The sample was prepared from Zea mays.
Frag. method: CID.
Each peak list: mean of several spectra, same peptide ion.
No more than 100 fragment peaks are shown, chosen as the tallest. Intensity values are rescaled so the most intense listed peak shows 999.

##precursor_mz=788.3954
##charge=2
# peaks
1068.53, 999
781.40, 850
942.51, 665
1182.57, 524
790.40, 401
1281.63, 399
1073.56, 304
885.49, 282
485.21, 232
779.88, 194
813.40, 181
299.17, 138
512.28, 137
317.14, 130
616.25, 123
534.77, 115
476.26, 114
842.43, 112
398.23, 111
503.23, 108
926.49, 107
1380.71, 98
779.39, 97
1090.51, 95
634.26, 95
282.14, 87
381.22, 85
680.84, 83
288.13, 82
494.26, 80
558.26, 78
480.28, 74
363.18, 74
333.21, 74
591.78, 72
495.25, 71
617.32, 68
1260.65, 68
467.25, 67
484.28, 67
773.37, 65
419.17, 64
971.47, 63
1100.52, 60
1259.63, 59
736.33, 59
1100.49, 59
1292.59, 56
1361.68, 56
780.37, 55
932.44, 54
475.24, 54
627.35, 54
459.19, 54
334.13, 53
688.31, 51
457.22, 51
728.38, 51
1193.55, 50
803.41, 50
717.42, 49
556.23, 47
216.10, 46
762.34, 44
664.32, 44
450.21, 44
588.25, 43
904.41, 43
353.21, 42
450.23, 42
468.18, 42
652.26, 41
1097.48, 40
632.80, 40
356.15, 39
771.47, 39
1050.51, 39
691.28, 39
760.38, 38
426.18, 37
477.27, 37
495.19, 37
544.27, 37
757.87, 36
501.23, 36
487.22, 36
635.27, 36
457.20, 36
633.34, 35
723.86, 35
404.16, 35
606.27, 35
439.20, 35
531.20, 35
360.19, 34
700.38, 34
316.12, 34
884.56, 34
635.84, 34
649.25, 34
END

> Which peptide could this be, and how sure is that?
SQTWMGPAQIITDK
Estimated probability: 0.99
Next best: nothing close

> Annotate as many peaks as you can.
y3 at 363.18 | y4 at 476.26 | y6 at 717.42 | y8 at 885.49 | y9 at 942.51 | y10 at 1073.56 | y11 at 1259.63 | y12(2+) at 680.84 | b2 at 216.10 | b3 at 317.14 | b4 at 503.23 | b5 at 634.26 | b6 at 691.28 | b10 at 1100.52 | y6-17 at 700.38 | b4-18 at 485.21 | b5-18 at 616.25 | precursor-18(2+) at 779.39 | precursor-17(2+) at 779.88 | internal TWM at 419.17 | y4+i at 477.27 | b5+i at 635.27 | precursor-17(2+)+i at 780.37 | y11+i at 1260.65

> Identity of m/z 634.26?
It is b5 at m/z 634.26: the first 5 residues (SQTWM), charge 1+.

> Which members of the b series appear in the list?
b2, b3, b4, b5, b6 and b10.